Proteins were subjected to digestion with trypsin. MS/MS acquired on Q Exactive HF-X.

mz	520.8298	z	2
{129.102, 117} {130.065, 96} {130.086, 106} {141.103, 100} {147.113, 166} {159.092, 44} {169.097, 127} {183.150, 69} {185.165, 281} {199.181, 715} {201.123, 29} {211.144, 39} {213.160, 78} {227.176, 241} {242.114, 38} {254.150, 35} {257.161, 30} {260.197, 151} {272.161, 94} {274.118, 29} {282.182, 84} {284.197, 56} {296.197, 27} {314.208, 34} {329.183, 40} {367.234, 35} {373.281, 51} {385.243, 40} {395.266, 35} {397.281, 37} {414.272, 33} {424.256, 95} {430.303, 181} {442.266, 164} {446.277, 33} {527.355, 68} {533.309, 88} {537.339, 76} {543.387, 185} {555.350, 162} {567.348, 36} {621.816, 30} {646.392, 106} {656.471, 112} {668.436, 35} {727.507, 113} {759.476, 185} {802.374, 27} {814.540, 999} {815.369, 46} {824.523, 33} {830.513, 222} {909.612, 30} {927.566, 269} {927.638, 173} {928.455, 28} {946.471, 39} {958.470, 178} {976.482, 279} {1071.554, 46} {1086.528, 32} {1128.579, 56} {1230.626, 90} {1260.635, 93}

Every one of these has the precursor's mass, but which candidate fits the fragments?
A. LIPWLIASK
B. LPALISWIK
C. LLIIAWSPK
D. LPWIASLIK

Final answer: B, LPALISWIK.

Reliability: 0.99
Peaks accounted for:
129.102  y(1)-H2O
130.086  y(1)-NH3
147.113  y(1)
159.092  Imm-W
183.150  a(2)
211.144  b(2)
260.197  y(2)
282.182  b(3)
296.197  internal-LIS-H2O
314.208  internal-LIS
385.243  internal-ALIS
395.266  b(4)
446.277  y(3)
533.309  y(4)
646.392  y(5)
759.476  y(6)
830.513  y(7)
927.566  y(8)